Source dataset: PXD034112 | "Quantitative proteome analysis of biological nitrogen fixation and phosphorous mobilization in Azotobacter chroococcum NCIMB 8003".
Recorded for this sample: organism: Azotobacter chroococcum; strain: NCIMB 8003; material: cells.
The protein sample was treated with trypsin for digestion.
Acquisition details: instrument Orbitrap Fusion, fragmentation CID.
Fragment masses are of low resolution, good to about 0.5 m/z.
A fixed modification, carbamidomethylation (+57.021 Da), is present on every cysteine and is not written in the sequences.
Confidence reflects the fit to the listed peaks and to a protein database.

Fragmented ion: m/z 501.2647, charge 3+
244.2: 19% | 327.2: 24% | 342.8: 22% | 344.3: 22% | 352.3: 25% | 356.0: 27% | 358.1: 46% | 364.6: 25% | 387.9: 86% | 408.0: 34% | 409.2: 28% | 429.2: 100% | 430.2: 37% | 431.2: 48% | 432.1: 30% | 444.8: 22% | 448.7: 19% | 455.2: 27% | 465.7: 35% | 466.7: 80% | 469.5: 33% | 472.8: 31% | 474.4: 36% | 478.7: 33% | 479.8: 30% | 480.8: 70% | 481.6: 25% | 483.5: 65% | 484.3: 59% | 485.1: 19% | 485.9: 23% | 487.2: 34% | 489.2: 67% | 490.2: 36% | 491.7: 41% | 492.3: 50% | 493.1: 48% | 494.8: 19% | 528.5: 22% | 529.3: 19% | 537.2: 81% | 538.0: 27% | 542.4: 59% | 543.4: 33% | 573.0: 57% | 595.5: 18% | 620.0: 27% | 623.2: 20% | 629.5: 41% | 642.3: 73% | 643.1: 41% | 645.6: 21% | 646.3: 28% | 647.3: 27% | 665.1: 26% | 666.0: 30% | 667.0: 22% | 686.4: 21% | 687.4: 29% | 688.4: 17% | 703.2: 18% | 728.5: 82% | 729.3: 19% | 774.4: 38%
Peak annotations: {"y2 +PK": 244.2, "y3 +N": 358.1, "y4 +A": 429.2, "y5 +L": 542.4, "y6 +W": 728.5, "b6 2+": 352.3, "b7 +A": 774.4, "b7 2+": 387.9, "b8 2+ +W": 480.8, "b9 2+ +L": 537.2, "b10 2+ +A": 573.0, "b9-H2O 2+": 528.5, "y4 13C": 430.2, "y6 13C": 729.3}
Ranking: {"RAQAM[+15.9949]EAWLANPK": "99%"}
Formula: C65H104N20O19S; Monoisotopic mass: 1500.7507 Da; Precursor error: +14.3 ppm